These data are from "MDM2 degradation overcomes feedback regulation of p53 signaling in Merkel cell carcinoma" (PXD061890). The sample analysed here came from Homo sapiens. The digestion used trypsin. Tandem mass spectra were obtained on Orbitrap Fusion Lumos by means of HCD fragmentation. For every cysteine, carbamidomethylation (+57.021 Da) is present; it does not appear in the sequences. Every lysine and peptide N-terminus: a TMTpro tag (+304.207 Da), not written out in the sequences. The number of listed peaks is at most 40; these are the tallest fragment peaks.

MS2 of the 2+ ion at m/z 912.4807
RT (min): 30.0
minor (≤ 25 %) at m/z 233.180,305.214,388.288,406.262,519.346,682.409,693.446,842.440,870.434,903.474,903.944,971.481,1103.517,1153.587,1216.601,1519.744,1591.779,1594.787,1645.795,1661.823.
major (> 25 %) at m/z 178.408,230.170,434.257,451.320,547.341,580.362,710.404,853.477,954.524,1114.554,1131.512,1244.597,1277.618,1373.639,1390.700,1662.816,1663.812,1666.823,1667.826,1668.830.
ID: ELYCTCLEK
Match probability: 99%
Mods: only the fixed ones; Theoretical neutral mass: 1822.9454 Da; Precursor error: +0.8 ppm; Intensity explained: 61%; Bonds covered: 8 of 8; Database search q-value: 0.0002; Order not fixed by the main ion series: none
Ions assigned:
451.320,y1
580.362,y2
693.446,y3
853.477,y4
954.524,y5
1114.554,y6
1277.618,y7
1390.700,y8
434.257,b1
547.341,b2
710.404,b3
870.434,b4
971.481,b5
1131.512,b6
1244.597,b7
1373.639,b8
406.262,a1
519.346,a2
682.409,a3
842.440,a4
1103.517,a6
1216.601,a7
903.474,precursor-H2O^2
305.214,whole tag